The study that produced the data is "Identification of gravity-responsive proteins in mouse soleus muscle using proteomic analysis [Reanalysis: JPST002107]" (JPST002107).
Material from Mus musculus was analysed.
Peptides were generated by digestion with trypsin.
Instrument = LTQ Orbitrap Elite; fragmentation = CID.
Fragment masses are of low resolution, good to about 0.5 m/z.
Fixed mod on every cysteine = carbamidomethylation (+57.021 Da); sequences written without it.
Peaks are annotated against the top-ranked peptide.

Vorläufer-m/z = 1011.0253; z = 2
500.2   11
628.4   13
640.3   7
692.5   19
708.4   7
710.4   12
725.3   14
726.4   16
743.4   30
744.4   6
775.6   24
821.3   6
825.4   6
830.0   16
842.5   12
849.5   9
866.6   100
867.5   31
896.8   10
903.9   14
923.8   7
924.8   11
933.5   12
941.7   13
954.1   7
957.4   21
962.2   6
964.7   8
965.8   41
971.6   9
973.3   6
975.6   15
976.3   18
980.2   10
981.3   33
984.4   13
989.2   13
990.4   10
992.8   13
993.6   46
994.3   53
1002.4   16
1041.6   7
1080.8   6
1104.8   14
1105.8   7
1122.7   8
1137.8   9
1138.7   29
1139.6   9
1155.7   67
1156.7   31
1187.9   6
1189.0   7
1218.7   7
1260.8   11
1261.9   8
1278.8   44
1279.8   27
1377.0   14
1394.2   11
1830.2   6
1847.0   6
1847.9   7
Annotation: 866.6 [y6], 1080.8 [y8], 1278.8 [y10], 830.0 [y13^2+], 954.1 [y15^2+], 500.2 [b4], 628.4 [b5], 743.4 [b6], 842.5 [b7], 941.7 [b8], 1155.7 [b10], 1847.0 [b15], 849.5 [y6-17], 1260.8 [y10-18], 725.3 [b6-18], 726.4 [b6-17], 825.4 [b7-17], 1138.7 [b10-17], 1002.4 [precursor-18^2+], 744.4 [b6 isotope], 867.5 [y6 isotope], 1139.6 [b10-17 isotope], 1156.7 [b10 isotope], 1261.9 [y10-18 isotope], 1279.8 [y10 isotope], 1847.9 [b15 isotope]
Suggested sequence: NTFHKDVVVDLVCYRR
P(correct): 99%
PTMs: only the fixed ones
Chemical formula: C89H141N27O25S
Bonds covered: 9 of 15
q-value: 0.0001
Protein: 2-oxoglutarate dehydrogenase complex component E1 (Ogdh, Q60597)
Neutral mass: 2020.036 Da